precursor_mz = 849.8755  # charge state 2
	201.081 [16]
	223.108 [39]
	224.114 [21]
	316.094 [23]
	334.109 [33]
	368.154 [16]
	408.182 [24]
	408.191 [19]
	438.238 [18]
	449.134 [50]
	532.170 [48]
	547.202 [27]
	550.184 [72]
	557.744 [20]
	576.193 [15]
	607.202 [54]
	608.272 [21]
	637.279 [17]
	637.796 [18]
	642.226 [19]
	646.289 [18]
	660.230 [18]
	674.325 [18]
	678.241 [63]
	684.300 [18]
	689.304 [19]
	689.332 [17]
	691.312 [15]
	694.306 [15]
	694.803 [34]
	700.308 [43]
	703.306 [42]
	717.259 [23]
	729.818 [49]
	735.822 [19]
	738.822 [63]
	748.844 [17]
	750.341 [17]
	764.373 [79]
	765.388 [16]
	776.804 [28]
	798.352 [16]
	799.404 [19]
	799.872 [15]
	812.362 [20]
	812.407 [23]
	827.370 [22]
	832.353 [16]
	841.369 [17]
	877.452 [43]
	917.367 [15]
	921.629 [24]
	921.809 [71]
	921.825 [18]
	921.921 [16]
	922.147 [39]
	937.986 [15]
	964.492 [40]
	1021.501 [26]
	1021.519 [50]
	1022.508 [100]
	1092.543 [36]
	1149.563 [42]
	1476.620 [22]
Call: DSMDTGAGSIREAGGAFG
Assignment confidence: 99%
Modifications: none
Backbone bonds with an ion: 14 of 17
Species: Mus musculus
Measured neutral mass: 1697.736 Da
Order not fixed by the main ion series: D1-S2, E12-A13
Assignments:
* 223.108 = y2
* 408.191 = y5
* 608.272 = y7
* 764.373 = y8
* 877.452 = y9
* 964.492 = y10
* 1021.501 = y11
* 1092.543 = y12
* 1149.563 = y13
* 748.844 = y16++
* 334.109 = b3
* 449.134 = b4
* 550.184 = b5
* 607.202 = b6
* 678.241 = b7
* 646.289 = b13++
* 703.306 = b15++
* 1476.620 = b16
* 738.822 = b16++
* 812.362 = b17++
* 674.325 = y15-H2O++
* 316.094 = b3-H2O
* 532.170 = b5-H2O
* 660.230 = b7-H2O
* 717.259 = b8-H2O
* 917.367 = b10-H2O
* 637.279 = b13-H2O++
* 694.306 = b15-H2O++
* 694.803 = b15-NH3++
* 729.818 = b16-H2O++
* 841.369 = precursor-NH3++

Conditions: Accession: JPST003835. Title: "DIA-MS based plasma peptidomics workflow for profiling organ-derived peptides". Taxon: Mus musculus. Sample details: material: kidney; extract: endogenous peptide extract. Protease treatment was omitted before the peptides were measured. The instrument was timsTOF HT.